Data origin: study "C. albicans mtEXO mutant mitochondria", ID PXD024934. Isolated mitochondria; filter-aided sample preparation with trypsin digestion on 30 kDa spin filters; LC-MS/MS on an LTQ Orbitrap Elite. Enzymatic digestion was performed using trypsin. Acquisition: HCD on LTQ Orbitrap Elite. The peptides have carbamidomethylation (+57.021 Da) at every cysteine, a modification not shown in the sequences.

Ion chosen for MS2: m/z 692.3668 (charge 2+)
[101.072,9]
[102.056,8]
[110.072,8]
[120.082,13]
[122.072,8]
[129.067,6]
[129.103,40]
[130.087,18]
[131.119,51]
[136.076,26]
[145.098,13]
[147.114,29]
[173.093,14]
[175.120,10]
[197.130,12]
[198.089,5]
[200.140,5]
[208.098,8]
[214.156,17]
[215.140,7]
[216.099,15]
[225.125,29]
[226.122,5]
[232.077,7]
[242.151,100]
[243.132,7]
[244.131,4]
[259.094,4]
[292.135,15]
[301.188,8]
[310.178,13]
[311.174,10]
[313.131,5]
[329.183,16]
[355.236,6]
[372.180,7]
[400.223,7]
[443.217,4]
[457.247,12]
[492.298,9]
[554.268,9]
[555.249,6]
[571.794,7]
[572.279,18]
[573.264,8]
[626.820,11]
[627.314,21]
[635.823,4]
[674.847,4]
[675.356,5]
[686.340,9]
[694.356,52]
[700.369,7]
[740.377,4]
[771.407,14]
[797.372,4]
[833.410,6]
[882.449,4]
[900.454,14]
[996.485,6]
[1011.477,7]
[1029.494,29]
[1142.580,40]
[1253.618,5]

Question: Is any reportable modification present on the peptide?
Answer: Negative.

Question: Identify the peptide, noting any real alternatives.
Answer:
1. IQIEEAKDFYK | very strong, 99%

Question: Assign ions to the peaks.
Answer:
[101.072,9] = imm. Q
[102.056,8] = imm. E
[110.072,8] = n/a
[120.082,13] = imm. F
[122.072,8] = n/a
[129.067,6] = n/a
[129.103,40] = y1-H2O+
[130.087,18] = y1-NH3+
[131.119,51] = n/a
[136.076,26] = imm. Y
[145.098,13] = n/a
[147.114,29] = y1+
[173.093,14] = n/a
[175.120,10] = n/a
[197.130,12] = n/a
[198.089,5] = n/a
[200.140,5] = internal-AK
[208.098,8] = n/a
[214.156,17] = a2+
[215.140,7] = n/a
[216.099,15] = n/a
[225.125,29] = b2-NH3+
[226.122,5] = n/a
[232.077,7] = n/a
[242.151,100] = b2+
[243.132,7] = n/a
[244.131,4] = internal-KD
[259.094,4] = internal-EE
[292.135,15] = n/a
[301.188,8] = n/a
[310.178,13] = y2+
[311.174,10] = internal-EAK-H2O
[313.131,5] = n/a
[329.183,16] = internal-EAK
[355.236,6] = b3+
[372.180,7] = internal-IEE
[400.223,7] = n/a
[443.217,4] = internal-IEEA
[457.247,12] = y3+
[492.298,9] = n/a
[554.268,9] = y4-H2O+
[555.249,6] = y4-NH3+
[571.794,7] = y9++
[572.279,18] = y4+
[573.264,8] = n/a
[626.820,11] = y10-H2O++
[627.314,21] = y10-NH3++
[635.823,4] = y10++
[674.847,4] = n/a
[675.356,5] = n/a
[686.340,9] = n/a
[694.356,52] = n/a
[700.369,7] = y5+
[740.377,4] = n/a
[771.407,14] = y6+
[797.372,4] = n/a
[833.410,6] = n/a
[882.449,4] = n/a
[900.454,14] = y7+
[996.485,6] = n/a
[1011.477,7] = y8-H2O+
[1029.494,29] = y8+
[1142.580,40] = y9+
[1253.618,5] = y10-NH3+

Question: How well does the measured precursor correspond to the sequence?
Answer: m/z (calc) = 692.3614; error = +7.8 ppm.